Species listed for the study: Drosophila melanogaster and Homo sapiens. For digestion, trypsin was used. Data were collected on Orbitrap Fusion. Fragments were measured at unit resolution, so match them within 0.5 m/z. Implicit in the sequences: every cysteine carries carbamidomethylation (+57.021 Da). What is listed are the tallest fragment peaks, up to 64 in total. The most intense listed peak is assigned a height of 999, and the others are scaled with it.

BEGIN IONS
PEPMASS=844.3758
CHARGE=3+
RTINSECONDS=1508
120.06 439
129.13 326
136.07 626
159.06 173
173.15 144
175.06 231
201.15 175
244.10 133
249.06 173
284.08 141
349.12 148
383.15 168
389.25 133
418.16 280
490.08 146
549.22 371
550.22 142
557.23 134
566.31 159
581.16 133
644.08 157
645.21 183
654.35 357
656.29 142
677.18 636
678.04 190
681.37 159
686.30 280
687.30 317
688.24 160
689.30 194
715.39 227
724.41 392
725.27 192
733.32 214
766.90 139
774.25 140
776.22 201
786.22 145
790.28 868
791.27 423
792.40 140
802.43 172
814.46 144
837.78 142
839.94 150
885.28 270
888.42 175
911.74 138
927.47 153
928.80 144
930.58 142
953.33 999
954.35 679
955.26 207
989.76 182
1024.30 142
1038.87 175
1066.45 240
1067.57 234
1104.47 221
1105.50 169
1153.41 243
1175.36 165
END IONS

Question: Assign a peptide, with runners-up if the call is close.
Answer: ASTCSHLQCFDASLYLQMNER
Confidence in the match: 99%
Other candidates: none

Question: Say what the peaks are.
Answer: 120.06 Imm-F; 136.07 Imm-Y; 159.06 b2; 175.06 y1; 418.16 y3; 549.22 y4; 550.22 y4+i; 644.08 b6; 645.21 b11-H2O(2+); 654.35 b11(2+); 677.18 y5; 678.04 y5+i; 724.41 b13-H2O(2+); 733.32 b13(2+); 790.28 y6; 791.27 y6+i; 885.28 b8; 953.33 y7; 954.35 y7+i; 1066.45 y8; 1153.41 y9